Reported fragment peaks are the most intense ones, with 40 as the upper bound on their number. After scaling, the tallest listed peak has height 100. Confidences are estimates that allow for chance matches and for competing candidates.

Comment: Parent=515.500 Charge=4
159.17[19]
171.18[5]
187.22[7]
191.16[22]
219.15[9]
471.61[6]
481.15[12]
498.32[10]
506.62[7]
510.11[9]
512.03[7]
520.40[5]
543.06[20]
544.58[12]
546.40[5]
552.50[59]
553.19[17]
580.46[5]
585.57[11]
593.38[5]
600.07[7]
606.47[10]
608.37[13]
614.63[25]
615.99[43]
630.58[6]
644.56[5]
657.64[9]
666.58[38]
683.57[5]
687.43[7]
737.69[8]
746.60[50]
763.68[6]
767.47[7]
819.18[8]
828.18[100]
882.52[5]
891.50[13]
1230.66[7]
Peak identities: 828.18 is y14²⁺ | 552.50 is y14³⁺ | 746.60 is y13²⁺ | 615.99 is y11²⁺ | 666.58 is y12²⁺ | 614.63 is y16³⁺ | 191.16 is a2 | 891.50 is y8 | 498.32 is y13³⁺ | 657.64 is y12-H2O²⁺ | 510.11 is y9²⁺ | 219.15 is b2 | 819.18 is y14-H2O²⁺ | 737.69 is y13-H2O²⁺ | 1230.66 is y11
Matches:
* SMSVYC(+57.02)TPNKPSRTAMTK | almost certain
Calculated mass: 2057.9697 Da
Share of listed intensity explained: 65%
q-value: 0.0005
From protein: Calcium-transporting ATPase (ATP2A2, A0ABM5F2E0)
Location: 493-510
Protein's organism: Pogona vitticeps
Order taken from the database: S1-M2, S3-V4, P8-N9, P11-K18

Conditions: The sample was sourced from Pogona vitticeps. Proteins were subjected to digestion with trypsin. What were the spectra measured on? Orbitrap Fusion Lumos. Fragment m/z values are accurate only to about 0.5.